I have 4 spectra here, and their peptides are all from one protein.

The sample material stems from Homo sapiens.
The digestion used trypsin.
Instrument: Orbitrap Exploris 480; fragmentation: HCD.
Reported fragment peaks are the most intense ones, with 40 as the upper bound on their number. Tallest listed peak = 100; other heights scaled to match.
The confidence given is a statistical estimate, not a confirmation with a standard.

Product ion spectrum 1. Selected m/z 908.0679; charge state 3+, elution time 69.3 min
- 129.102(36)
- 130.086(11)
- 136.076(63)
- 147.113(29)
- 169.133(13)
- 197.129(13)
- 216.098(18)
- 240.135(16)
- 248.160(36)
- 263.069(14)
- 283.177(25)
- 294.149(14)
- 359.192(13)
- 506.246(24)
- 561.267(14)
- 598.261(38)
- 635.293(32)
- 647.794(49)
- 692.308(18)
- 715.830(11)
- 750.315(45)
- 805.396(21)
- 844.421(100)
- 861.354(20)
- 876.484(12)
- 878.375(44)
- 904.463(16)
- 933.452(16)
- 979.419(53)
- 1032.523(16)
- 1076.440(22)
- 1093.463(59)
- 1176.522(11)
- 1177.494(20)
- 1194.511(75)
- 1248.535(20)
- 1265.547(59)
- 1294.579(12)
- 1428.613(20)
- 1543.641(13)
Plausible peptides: {"VPGKYDMLQM[+15.9949]DYATNTQDEEETK": "secure, 99%"}
Fragment assignments:
y1-H2O 129.10
y1-NH3 130.09
imm(Y) 136.08
y1 147.11
a2 169.13
b2 197.13
TN internal 216.10
y2 248.16
M[+15.9949]D internal 263.07
PGK internal 283.18
y3-H2O 359.19
y4 506.25
PGKYD internal 561.27
y5 635.29
b11²⁺ 647.79
PGKYDM internal 692.31
y6 750.32
y7-NH3 861.35
y7 878.38
b8 904.46
y8 979.42
b9 1032.52
y9-NH3 1076.44
y9 1093.46
y10-NH3 1177.49
y10 1194.51
y11 1265.55
b11 1294.58
y12 1428.61
y13 1543.64

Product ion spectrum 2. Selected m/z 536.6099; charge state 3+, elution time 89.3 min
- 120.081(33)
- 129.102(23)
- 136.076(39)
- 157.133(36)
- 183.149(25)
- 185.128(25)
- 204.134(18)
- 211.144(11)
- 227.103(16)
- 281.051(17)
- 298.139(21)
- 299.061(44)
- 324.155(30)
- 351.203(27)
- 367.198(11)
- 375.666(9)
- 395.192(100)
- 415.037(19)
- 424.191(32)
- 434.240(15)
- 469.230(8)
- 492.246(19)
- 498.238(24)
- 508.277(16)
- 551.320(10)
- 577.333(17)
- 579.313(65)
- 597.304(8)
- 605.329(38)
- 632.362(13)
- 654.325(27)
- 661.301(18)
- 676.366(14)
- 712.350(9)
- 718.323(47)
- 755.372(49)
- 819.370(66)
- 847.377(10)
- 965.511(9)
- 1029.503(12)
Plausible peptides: {"IAPPEAPITGYM[+15.9949]FGK": "secure, 99%"}
Fragment assignments:
imm(F) 120.08
y1-H2O 129.10
imm(Y) 136.08
a2 157.13
PI-CO internal 183.15
b2 185.13
y2 204.13
PI internal 211.14
PE internal 227.10
PEA internal 298.14
PPE internal 324.16
y3 351.20
APPE internal 395.19
y4-CH4SO 434.24
PPEAP internal 492.25
y4 498.24
b5 508.28
a6 551.32
b6 579.31
y5-CH4SO 597.30
PPEAPI internal 605.33
y6-CH4SO 654.33
y5 661.30
b7 676.37
y13²⁺ 712.35
y6 718.32
y7-CH4SO 755.37
y7 819.37
y9-CH4SO 965.51
y9 1029.50

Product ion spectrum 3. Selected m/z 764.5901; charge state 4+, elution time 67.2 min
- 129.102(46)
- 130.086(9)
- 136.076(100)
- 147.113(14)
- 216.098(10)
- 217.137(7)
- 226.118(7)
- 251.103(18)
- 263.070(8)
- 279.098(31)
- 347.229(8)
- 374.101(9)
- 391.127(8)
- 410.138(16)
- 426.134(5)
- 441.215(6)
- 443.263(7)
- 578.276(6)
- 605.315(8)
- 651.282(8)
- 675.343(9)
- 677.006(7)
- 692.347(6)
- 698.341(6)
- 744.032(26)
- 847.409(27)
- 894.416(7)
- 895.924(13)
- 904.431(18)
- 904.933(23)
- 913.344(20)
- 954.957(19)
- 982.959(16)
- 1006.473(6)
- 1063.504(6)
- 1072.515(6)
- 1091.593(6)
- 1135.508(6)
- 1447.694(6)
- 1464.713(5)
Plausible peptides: {"YDMLQM[+15.9949]DYATNTQDEEETKKEESLK": "probable, 95%", "YDM[+15.9949]LQMDYATNTQDEEETKKEESLK": "outside chance, 5%"}
The doubt is over which residue is modified.
Fragment assignments for the leading candidate:
y1-H2O 129.10
y1-NH3 130.09
imm(Y) 136.08
y1 147.11
TN internal 216.10
a2 251.10
M[+15.9949]D internal 263.07
b2 279.10
y3 347.23
QM[+15.9949]D internal 391.13
b3 410.14
M[+15.9949]DY internal 426.13
y5 605.32
b5 651.28
y11²⁺ 675.34
y14²⁺ 847.41
y15-NH3²⁺ 895.92
y15²⁺ 904.43
y15²⁺ isotope 904.93
b7 913.34
y16²⁺ 954.96
y9 1091.59
y12-NH3 1447.69
y12 1464.71

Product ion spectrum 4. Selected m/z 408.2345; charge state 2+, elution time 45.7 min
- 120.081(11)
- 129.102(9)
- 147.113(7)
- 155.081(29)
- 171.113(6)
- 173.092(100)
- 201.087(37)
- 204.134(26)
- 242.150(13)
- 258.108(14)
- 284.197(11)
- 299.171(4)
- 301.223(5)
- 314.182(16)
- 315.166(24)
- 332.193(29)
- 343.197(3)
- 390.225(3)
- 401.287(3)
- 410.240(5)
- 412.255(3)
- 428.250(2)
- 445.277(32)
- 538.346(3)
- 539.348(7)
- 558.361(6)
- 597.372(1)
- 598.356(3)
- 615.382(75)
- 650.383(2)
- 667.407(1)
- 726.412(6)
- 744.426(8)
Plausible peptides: {"AEGLLQGK": "secure, 99%"}
Fragment assignments:
y1-H2O 129.10
y1 147.11
GL internal 171.11
a2 173.09
b2 201.09
y2 204.13
LQ internal 242.15
b3 258.11
GLL internal 284.20
LQG internal 299.17
y3-H2O 314.18
y3-NH3 315.17
y3 332.19
GLLQ internal 412.26
y4-NH3 428.25
y4 445.28
y5 558.36
y6-NH3 598.36
y6 615.38
y7-H2O 726.41
y7 744.43

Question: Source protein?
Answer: Poly [ADP-ribose] polymerase 2 (PARP2, Q9UGN5).

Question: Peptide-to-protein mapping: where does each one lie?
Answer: VPGKYDMLQMDYATNTQDEEETK (197-219), YDMLQMDYATNTQDEEETKKEESLK (201-225), IAPPEAPITGYMFGK (445-459), AEGLLQGK (505-512).

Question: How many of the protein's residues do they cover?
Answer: Sequence coverage: 52/583 residues, 9%.